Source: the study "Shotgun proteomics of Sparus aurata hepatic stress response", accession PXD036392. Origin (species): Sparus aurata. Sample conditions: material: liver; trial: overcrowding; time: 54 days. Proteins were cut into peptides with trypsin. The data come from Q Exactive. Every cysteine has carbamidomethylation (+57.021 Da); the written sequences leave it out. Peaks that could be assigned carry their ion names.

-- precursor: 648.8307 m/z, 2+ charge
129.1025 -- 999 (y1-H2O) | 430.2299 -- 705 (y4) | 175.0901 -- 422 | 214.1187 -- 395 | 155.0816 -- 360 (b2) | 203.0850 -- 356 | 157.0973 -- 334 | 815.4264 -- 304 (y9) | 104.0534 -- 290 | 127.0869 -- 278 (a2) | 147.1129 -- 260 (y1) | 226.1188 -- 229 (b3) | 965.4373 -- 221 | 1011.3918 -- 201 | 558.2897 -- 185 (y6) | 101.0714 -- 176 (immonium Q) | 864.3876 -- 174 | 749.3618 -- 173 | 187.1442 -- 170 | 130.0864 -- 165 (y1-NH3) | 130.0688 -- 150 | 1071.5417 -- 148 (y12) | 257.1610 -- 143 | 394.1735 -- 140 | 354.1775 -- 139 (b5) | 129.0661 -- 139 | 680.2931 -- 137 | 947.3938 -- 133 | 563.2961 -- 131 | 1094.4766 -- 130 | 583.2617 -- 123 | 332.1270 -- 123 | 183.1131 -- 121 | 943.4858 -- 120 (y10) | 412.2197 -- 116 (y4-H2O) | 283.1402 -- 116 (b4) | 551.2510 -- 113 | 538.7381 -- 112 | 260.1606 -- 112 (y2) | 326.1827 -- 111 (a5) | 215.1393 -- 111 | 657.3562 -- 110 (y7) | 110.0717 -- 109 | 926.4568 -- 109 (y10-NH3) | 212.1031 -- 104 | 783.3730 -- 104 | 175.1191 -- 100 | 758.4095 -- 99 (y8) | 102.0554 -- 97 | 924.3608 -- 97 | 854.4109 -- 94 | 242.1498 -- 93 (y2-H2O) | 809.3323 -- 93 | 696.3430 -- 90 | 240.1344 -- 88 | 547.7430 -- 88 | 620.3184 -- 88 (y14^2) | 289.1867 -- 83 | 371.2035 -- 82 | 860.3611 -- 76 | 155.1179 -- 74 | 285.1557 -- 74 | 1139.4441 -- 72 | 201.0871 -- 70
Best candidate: GPAGAQGTVGAP(ox)GP(ox)K
Probability: 0.75
Other possibilities: -
Precursor neutral mass: 1295.647 Da